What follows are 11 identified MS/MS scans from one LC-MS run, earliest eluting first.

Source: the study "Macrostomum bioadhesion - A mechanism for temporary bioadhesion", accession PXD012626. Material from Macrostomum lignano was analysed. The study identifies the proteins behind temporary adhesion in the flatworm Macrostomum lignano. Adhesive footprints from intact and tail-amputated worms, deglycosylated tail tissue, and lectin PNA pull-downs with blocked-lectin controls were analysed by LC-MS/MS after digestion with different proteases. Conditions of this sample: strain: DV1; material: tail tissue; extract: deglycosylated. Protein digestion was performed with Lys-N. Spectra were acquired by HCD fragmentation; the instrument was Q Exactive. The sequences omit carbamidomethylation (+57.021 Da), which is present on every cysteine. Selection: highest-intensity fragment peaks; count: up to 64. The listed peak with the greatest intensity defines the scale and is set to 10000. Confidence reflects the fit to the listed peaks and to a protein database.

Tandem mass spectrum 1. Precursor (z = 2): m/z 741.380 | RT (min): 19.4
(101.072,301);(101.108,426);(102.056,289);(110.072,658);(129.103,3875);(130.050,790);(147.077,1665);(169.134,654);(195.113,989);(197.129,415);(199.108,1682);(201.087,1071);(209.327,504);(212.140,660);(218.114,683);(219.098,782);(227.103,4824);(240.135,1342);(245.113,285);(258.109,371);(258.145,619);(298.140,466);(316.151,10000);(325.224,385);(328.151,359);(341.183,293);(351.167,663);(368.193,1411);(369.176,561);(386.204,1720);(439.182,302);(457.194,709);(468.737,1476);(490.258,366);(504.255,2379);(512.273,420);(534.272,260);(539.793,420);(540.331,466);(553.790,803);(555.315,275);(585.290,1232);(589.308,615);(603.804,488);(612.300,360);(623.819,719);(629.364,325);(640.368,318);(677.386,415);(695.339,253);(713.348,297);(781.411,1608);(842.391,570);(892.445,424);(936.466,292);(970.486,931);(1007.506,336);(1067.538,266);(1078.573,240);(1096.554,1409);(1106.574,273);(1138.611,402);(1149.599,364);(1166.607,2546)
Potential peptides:
  KEQPETEKPVPEA	confident, 99%
Calculated mass: 1480.7409 Da | Bonds covered: 9 of 12 | Species: Macrostomum lignano
Labelled peaks:
mz,ion
219.098,y2
316.151,y3
512.273,y5
640.368,y6
1096.554,y10
258.145,b2
386.204,b3
612.300,b5
713.348,b6
842.391,b7
970.486,b8
1067.538,b9
534.272,b9²⁺
1166.607,b10
201.087,y2-H2O
298.140,y3-H2O
603.804,y11-H2O²⁺
240.135,b2-H2O
368.193,b3-H2O
369.176,b3-NH3
695.339,b6-H2O
623.819,b11-NH3²⁺
101.108,a1
1138.611,a10
169.134,int PV-CO
197.129,int PV
199.108,int PE-CO
227.103,int PE
258.109,int EQ
325.224,int KPV
328.151,int PET
457.194,int PETE
585.290,int PETEK
101.072,imm. Q
102.056,imm. E

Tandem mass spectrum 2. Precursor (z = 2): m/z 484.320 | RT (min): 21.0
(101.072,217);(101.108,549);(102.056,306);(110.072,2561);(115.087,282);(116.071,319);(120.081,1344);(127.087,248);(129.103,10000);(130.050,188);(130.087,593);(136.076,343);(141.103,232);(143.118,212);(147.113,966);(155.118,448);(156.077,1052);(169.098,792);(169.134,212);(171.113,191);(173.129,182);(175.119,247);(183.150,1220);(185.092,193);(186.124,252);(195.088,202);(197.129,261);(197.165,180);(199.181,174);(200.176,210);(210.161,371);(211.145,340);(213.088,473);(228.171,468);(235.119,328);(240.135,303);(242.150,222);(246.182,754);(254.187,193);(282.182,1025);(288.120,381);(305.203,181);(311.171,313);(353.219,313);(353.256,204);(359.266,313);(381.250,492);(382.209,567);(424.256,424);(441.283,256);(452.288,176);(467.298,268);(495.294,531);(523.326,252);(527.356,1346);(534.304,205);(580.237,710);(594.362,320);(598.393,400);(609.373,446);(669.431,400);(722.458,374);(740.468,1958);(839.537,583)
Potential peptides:
  KVAAAPAIVK	confident, 99%
Calculated mass: 966.6226 Da | Bonds covered: 8 of 9
Labelled peaks:
mz,ion
147.113,y1
246.182,y2
359.266,y3
527.356,y5
598.393,y6
669.431,y7
740.468,y8
839.537,y9
228.171,b2
441.283,b5
609.373,b7
722.458,b8
129.103,y1-H2O
130.087,y1-NH3
210.161,b2-H2O
211.145,b2-NH3
282.182,b3-NH3
353.219,b4-NH3
424.256,b5-NH3
101.108,a1
200.176,a2
240.135,int AAP
242.150,int VAA
311.171,int AAAP
381.250,int PAIV

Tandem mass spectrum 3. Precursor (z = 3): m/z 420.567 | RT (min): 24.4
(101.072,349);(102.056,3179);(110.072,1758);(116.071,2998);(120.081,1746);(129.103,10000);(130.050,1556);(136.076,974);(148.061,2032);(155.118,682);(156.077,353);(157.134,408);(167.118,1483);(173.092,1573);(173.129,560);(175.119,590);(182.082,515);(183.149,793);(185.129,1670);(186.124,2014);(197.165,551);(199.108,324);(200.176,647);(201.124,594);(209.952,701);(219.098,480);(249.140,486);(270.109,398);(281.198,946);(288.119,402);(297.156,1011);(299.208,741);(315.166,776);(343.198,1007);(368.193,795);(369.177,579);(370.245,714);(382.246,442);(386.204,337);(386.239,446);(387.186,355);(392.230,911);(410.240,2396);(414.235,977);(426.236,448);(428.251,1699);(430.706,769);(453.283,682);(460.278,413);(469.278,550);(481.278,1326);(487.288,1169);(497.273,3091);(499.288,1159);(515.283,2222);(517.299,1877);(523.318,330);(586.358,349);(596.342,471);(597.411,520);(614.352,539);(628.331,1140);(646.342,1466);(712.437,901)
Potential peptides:
  KVDATVEGKLAE	confident, 99%
Calculated mass: 1258.6769 Da | Bonds covered: 8 of 11
Labelled peaks:
mz,ion
148.061,y1
219.098,y2
460.278,y4
517.299,y5
646.342,y6
343.198,b3
414.235,b4
515.283,b5
614.352,b6
130.050,y1-H2O
499.288,y5-H2O
628.331,y6-H2O
199.108,b4-NH3²⁺
497.273,b5-H2O
249.140,b5-H2O²⁺
596.342,b6-H2O
200.176,a2
386.239,a4
487.288,a5
586.358,a6
270.109,int DAT-H2O
288.119,int DAT
297.156,int EGK-H2O
299.208,int GKL
315.166,int EGK
370.245,int GKLA
387.186,int VDAT
428.251,int EGKL
102.056,imm. E

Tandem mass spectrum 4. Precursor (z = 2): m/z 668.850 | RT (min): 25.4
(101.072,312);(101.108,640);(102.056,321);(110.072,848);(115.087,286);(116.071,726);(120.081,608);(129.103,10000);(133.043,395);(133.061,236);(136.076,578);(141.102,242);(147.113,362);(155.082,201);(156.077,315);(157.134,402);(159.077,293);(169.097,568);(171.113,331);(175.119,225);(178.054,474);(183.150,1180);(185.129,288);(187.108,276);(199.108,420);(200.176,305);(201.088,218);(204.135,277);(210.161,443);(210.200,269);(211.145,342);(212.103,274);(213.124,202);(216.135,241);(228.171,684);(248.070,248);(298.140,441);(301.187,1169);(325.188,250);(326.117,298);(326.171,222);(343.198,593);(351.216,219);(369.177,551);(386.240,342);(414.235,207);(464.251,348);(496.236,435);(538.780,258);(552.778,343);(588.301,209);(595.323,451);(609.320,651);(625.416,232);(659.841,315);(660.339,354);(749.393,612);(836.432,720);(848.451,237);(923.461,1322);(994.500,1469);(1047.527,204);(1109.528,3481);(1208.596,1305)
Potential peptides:
  KVDASSSCRLLT	confident, 99%
Calculated mass: 1335.6816 Da | Bonds covered: 9 of 11
Labelled peaks:
mz,ion
749.393,y6
836.432,y7
923.461,y8
994.500,y9
1109.528,y10
1208.596,y11
228.171,b2
343.198,b3
414.235,b4
588.301,b6
496.236,b9²⁺
552.778,b10²⁺
609.320,b11²⁺
102.056,y1-H2O
210.161,b2-H2O
211.145,b2-NH3
325.188,b3-H2O
326.171,b3-NH3
101.108,a1
200.176,a2
386.240,a4
659.841,parent-H2O²⁺
660.339,parent-NH3²⁺
133.043,imm. C(cam)

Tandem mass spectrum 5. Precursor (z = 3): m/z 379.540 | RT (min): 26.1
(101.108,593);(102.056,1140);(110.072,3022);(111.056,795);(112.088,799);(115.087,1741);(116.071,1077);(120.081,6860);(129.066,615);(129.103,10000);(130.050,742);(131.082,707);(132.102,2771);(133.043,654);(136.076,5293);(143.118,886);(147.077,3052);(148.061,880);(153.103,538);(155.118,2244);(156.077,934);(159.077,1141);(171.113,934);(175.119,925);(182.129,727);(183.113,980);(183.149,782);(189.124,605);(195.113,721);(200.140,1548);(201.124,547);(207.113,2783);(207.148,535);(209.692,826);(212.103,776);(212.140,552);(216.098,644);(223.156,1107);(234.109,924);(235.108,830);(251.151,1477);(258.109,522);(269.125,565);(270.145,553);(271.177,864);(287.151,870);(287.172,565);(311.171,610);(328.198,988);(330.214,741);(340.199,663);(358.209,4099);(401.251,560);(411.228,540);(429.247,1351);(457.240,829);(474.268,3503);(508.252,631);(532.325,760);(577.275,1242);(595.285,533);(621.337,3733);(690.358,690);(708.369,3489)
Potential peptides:
  KASAASFREGL	confident, 99%
Calculated mass: 1135.5986 Da | Bonds covered: 8 of 10
Labelled peaks:
mz,ion
132.102,y1
189.124,y2
474.268,y4
621.337,y5
311.171,y5²⁺
708.369,y6
200.140,b2
287.172,b3
358.209,b4
429.247,b5
171.113,y2-H2O
457.240,y4-NH3
690.358,y6-H2O
182.129,b2-H2O
183.113,b2-NH3
270.145,b3-NH3
340.199,b4-H2O
101.108,a1
330.214,a4
401.251,a5
102.056,imm. E
112.088,imm. R-NH3
120.081,imm. F

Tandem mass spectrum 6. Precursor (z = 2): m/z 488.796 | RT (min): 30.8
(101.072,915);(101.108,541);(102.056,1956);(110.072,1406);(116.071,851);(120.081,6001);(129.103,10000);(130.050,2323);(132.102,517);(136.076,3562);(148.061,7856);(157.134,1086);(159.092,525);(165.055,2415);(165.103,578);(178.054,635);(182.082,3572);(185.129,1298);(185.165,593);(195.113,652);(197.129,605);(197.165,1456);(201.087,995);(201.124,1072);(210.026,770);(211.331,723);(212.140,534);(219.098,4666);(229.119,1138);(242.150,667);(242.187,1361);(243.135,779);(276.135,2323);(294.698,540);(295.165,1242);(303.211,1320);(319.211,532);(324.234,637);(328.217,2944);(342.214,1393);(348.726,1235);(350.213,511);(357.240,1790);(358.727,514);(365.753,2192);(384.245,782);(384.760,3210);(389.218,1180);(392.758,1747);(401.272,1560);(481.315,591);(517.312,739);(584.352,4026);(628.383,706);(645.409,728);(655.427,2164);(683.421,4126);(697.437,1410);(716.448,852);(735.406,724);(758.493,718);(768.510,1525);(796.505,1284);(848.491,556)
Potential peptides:
  KLKFQLAE	confident, 99%
Calculated mass: 975.5753 Da | Bonds covered: 5 of 7
Labelled peaks:
mz,ion
148.061,y1
219.098,y2
735.406,y6
848.491,y7
242.187,b2
645.409,b5
758.493,b6
130.050,y1-H2O
201.087,y2-H2O
628.383,b5-NH3
101.108,a1
389.218,int FQL
517.312,int LKFQ
101.072,imm. Q
102.056,imm. E
120.081,imm. F

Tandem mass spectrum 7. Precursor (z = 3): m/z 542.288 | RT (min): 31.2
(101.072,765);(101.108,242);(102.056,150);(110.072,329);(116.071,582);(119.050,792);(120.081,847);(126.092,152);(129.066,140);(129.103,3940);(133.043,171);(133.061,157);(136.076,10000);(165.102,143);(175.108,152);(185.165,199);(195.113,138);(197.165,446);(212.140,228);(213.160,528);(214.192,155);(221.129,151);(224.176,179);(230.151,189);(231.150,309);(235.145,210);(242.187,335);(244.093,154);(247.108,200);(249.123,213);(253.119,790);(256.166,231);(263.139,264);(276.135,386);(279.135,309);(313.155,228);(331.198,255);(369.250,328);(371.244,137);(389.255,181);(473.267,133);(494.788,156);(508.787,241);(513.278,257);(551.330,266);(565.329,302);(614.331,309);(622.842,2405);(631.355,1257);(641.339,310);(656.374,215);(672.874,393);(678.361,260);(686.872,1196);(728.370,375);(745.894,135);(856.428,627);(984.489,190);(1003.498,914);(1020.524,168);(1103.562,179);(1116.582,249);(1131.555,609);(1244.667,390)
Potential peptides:
  KIFQSQGRALDQYA	confident, 99%
Calculated mass: 1623.8369 Da | Bonds covered: 7 of 13
Labelled peaks:
mz,ion
253.119,y2
242.187,b2
389.255,b3
473.267,b8²⁺
508.787,b9²⁺
565.329,b10²⁺
1244.667,b11
622.842,b11²⁺
686.872,b12²⁺
1003.498,y9-H2O
224.176,b2-H2O
371.244,b3-H2O
614.331,b11-NH3²⁺
678.361,b12-NH3²⁺
101.108,a1
214.192,a2
244.093,int DQ
276.135,int FQ
101.072,imm. Q
120.081,imm. F
136.076,imm. Y

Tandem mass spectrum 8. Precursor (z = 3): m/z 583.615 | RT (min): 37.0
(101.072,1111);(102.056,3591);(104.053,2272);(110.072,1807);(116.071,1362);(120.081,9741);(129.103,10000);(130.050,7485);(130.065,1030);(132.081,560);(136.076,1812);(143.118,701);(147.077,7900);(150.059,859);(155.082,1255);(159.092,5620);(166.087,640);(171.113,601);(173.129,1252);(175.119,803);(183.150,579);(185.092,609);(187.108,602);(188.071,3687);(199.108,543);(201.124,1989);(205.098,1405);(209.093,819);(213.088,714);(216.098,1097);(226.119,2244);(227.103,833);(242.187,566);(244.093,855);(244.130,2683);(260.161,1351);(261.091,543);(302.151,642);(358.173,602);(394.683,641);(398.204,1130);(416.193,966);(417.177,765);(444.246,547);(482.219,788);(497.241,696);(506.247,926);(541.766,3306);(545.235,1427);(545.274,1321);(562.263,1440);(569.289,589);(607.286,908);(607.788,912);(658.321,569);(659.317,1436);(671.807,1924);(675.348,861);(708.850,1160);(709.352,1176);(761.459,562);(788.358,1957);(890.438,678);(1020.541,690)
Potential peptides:
  KDLGSSHASQAMEFLQ	probable, 90%
Calculated mass: 1747.8199 Da | Bonds covered: 7 of 15
Labelled peaks:
mz,ion
147.077,y1
260.161,y2
244.130,b2
506.247,b10²⁺
541.766,b11²⁺
607.286,b12²⁺
671.807,b13²⁺
130.050,y1-NH3
226.119,b2-H2O
227.103,b2-NH3
199.108,b4-NH3²⁺
497.241,b10-H2O²⁺
143.118,int LG-CO
171.113,int LG
216.098,int SQ
261.091,int ME
358.173,int ASQA
101.072,imm. Q
102.056,imm. E
104.053,imm. M
110.072,imm. H
120.081,imm. F
607.788,b12²⁺ iso1

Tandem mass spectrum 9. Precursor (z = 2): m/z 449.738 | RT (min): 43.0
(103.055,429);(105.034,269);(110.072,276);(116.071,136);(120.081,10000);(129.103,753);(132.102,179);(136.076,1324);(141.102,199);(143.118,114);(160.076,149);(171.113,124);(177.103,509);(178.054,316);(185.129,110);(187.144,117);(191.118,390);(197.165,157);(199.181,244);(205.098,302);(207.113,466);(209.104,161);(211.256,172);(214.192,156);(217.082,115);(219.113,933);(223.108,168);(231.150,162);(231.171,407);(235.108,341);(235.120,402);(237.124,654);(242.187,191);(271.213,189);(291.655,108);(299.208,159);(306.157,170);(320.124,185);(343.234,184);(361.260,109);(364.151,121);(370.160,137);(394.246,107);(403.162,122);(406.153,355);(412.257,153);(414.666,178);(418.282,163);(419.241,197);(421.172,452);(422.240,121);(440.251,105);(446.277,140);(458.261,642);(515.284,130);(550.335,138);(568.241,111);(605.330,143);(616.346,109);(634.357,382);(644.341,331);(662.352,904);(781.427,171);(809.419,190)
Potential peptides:
  KLTDFGFA	probable, 95%
Calculated mass: 897.4596 Da | Bonds covered: 6 of 7
Labelled peaks:
mz,ion
237.124,y2
242.187,b2
343.234,b3
458.261,b4
605.330,b5
662.352,b6
809.419,b7
219.113,y2-H2O
440.251,b4-H2O
644.341,b6-H2O
214.192,a2
634.357,a6
781.427,a7
177.103,int FG-CO
205.098,int FG
217.082,int TD
320.124,int DFG
364.151,int TDF
421.172,int TDFG
120.081,imm. F

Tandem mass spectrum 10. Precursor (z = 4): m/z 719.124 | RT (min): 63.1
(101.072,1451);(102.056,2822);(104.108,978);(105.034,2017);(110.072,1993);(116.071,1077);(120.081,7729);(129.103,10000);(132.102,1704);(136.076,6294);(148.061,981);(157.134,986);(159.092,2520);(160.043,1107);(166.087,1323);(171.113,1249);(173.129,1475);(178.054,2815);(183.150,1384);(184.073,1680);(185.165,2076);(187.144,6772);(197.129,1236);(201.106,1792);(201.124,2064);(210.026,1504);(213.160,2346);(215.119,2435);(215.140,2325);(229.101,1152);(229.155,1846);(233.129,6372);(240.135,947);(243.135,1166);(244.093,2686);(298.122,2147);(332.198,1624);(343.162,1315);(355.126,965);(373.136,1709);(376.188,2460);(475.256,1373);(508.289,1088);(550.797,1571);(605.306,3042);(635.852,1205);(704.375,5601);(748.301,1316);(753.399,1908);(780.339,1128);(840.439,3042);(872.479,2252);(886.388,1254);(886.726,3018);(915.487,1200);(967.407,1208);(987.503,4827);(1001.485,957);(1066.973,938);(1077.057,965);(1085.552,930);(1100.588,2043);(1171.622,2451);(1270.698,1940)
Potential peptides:
  KQGQYVPMSIEDQVVAIFSGVRGHLD	probable, 90%
Calculated mass: 2872.4542 Da | Bonds covered: 8 of 25
Labelled peaks:
mz,ion
753.399,y7
840.439,y8
987.503,y9
1100.588,y10
550.797,y10²⁺
1171.622,y11
1270.698,y12
635.852,y12²⁺
1085.552,y20²⁺
605.306,b5
704.375,b6
1077.057,y20-NH3²⁺
240.135,b2-NH3
1001.485,b9-H2O
332.198,int AIF
343.162,int DQV
355.126,int EDQ-H2O
373.136,int EDQ
101.072,imm. Q
102.056,imm. E
110.072,imm. H
120.081,imm. F
136.076,imm. Y

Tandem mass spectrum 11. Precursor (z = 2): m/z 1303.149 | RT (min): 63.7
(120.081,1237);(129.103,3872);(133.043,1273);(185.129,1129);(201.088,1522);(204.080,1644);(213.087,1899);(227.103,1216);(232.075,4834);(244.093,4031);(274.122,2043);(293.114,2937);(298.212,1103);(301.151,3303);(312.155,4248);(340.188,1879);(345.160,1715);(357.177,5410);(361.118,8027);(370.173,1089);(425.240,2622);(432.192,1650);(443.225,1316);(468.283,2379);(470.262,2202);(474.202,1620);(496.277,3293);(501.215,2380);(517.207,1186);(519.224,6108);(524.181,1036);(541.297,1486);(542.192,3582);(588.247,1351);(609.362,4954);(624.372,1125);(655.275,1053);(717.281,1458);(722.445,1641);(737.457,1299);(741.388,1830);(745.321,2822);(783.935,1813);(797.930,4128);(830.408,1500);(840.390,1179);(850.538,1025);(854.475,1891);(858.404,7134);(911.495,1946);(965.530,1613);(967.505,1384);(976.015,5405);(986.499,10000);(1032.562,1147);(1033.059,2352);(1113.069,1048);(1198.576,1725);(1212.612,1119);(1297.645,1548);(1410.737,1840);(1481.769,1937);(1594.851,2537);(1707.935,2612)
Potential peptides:
  KGDMSPELKPDVLALINEICAEY	confident, 99%
Calculated mass: 2604.2815 Da | Bonds covered: 16 of 22
Labelled peaks:
mz,ion
542.192,y4
655.275,y5
301.151,b3
432.192,b4
519.224,b5
745.321,b7
858.404,b8
986.499,b9
1198.576,b11
1297.645,b12
1410.737,b13
1481.769,b14
741.388,b14²⁺
1594.851,b15
797.930,b15²⁺
1707.935,b16
854.475,b16²⁺
911.495,b17²⁺
976.015,b18²⁺
1032.562,b19²⁺
1212.612,b22²⁺
293.114,y2-H2O
524.181,y4-H2O
501.215,b5-H2O
840.390,b8-H2O
967.505,b18-NH3²⁺
830.408,a8
185.129,int LA
201.088,int AE
204.080,int CA-CO
213.087,int PD
227.103,int PE
232.075,int CA
244.093,int NE
274.122,int IC
298.212,int LAL
312.155,int PDV
340.188,int PEL
345.160,int ICA
357.177,int INE
361.118,int CAE
425.240,int PDVL
468.283,int PELK
470.262,int LINE
474.202,int EICA
496.277,int PDVLA
517.207,int NEIC
609.362,int PDVLAL
133.043,imm. C(cam)
1033.059,b19²⁺ iso1